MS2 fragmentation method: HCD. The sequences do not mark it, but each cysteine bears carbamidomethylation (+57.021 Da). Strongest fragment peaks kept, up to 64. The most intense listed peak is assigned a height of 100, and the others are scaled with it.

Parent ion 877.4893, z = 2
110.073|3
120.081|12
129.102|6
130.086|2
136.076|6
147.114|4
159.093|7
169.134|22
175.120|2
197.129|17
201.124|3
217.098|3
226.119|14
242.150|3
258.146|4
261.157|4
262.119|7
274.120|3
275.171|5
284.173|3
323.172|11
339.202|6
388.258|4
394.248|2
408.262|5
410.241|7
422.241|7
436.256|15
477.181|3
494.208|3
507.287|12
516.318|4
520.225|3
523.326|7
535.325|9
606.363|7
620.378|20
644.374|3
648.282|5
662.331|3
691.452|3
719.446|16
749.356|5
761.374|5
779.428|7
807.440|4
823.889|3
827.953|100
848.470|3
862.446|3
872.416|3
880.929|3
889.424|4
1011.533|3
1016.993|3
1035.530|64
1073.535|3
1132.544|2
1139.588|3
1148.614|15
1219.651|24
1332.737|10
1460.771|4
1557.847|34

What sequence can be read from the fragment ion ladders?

Since the precursor at m/z 877.4893 has charge 2+, its neutral mass is 1752.964 Da.

y series | from C-terminus | start H2O + H+ (19.018):
y1 147.114: +128.096 = K
y2 275.171: +128.057 = Q
y3 388.258: +113.087 = L/I
y4 516.318: +128.060 = Q
y5 644.374: +128.056 = Q
y6 807.440: +163.066 = Y
y8 1035.530: +228.090 = a gap consistent with M + P, or N + N
y9 1148.614: +113.084 = L/I
y10 1219.651: +71.037 = A
y11 1332.737: +113.086 = L/I
y13 1557.847: +225.110 = a gap consistent with P + Q
End of the y ladder to MH+: 196.12 = a gap consistent with P + V

b series, read from the N-terminus, beginning at a proton (1.007):
b2 197.129: +196.122 = a gap consistent with P + V
b4 422.241: +225.112 = a gap consistent with P + Q
b5 535.325: +113.084 = L/I
b6 606.363: +71.038 = A
b7 719.446: +113.083 = L/I

Partial sequence: {196.122}{225.112}LAL{228.090}YQQLQK. Any L could be I.

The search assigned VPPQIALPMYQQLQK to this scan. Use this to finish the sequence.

196.122: VP, 196.121 by calculation
225.112: PQ, 225.111 by calculation
228.090: PM, 228.093 by calculation
Total: 1752.960 Da calculated, 1752.964 Da from the precursor.

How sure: confident
Peak assignments:
147.114 → y1 +K
275.171 → y2 +Q
388.258 → y3 +L
516.318 → y4 +Q
644.374 → y5 +Q
807.440 → y6 +Y
1035.530 → y8 +PM
1148.614 → y9 +L
1219.651 → y10 +A
1332.737 → y11 +I
1557.847 → y13 +PQ
779.428 → y13²⁺
827.953 → y14²⁺ +P
197.129 → b2 +VP
422.241 → b4 +PQ
535.325 → b5 +I
606.363 → b6 +A
719.446 → b7 +L
129.102 → y1-H2O
130.086 → y1-NH3
258.146 → y2-NH3
169.134 → a2
394.248 → a4
691.452 → a7
226.119 → int. PQ
242.150 → int. QI
323.172 → int. PPQ
339.202 → int. PQI
410.241 → int. PQIA
436.256 → int. PPQI
520.225 → int. PMYQ
523.326 → int. PQIAL
620.378 → int. PPQIAL
648.282 → int. PMYQQ
136.076 → imm Y